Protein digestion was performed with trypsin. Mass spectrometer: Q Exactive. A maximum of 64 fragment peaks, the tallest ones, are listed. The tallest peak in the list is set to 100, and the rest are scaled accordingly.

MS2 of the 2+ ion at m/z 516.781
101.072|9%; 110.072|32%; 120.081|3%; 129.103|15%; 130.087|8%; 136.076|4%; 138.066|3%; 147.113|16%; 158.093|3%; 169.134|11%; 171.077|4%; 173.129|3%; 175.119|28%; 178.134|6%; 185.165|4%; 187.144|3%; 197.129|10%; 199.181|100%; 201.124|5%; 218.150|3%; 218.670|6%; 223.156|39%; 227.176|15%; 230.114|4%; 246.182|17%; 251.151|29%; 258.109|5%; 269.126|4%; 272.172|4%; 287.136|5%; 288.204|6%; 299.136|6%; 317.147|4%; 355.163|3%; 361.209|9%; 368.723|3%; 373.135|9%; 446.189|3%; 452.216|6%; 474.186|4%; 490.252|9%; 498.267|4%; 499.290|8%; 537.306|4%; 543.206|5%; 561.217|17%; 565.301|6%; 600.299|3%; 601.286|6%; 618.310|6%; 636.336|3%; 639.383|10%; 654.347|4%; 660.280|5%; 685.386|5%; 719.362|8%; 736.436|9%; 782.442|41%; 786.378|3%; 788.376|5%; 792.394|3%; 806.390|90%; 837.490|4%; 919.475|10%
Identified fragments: 101.072 [imm(Q)]; 129.103 [y1-H2O]; 130.087 [y1-NH3]; 147.113 [y1]; 173.129 [int. IS-CO]; 199.181 [a2]; 201.124 [int. IS]; 227.176 [b2]; 230.114 [int. TQ]; 246.182 [y2]; 258.109 [int. QE]; 299.136 [int. STQ-H2O]; 317.147 [int. STQ]; 361.209 [y3]; 373.135 [int. QED]; 446.189 [int. STQE]; 474.186 [int. TQED]; 490.252 [y4]; 600.299 [y5-H2O]; 601.286 [y5-NH3]; 618.310 [y5]; 654.347 [b6-H2O]; 719.362 [y6]; 788.376 [y7-H2O]; 806.390 [y7]; 919.475 [y8]
Possible peptides:
#1 LISTQEDVK	0.90
Formula: C44H77N11O17 | Observed mass: 1031.547 Da | Order taken from the database: none